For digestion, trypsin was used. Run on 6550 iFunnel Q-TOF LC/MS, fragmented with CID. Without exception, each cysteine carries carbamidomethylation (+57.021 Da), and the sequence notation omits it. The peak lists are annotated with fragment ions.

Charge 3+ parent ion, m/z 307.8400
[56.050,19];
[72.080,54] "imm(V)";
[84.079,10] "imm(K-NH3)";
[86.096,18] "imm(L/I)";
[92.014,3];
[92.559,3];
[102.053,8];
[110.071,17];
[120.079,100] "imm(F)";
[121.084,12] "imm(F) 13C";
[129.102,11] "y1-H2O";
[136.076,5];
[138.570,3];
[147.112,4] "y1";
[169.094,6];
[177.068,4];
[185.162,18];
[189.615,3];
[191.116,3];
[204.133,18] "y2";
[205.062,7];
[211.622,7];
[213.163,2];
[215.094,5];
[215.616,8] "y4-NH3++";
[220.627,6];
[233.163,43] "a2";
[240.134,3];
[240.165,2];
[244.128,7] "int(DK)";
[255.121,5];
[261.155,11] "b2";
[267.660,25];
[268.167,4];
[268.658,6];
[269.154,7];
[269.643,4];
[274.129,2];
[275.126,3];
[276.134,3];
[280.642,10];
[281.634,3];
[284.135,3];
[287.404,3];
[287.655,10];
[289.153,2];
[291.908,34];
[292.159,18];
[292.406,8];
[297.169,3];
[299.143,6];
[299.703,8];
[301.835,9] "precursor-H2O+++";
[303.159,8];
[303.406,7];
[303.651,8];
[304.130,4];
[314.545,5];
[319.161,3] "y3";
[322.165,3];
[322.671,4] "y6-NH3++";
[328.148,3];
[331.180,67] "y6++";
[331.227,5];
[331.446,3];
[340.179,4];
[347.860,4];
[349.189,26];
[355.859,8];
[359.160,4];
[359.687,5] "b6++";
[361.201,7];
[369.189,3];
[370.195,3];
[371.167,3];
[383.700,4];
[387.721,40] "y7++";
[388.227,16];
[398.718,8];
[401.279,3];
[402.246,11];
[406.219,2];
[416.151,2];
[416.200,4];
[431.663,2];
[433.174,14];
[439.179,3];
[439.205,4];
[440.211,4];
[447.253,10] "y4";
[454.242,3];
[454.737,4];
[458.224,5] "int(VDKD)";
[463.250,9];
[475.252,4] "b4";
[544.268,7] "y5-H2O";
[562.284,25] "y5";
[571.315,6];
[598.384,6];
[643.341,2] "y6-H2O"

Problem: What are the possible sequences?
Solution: FLVDKDGK
Chance of being right: 99%
Competing matches: none

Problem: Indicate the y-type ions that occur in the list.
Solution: y1, y2, y3, y4, y5, y6 and y7.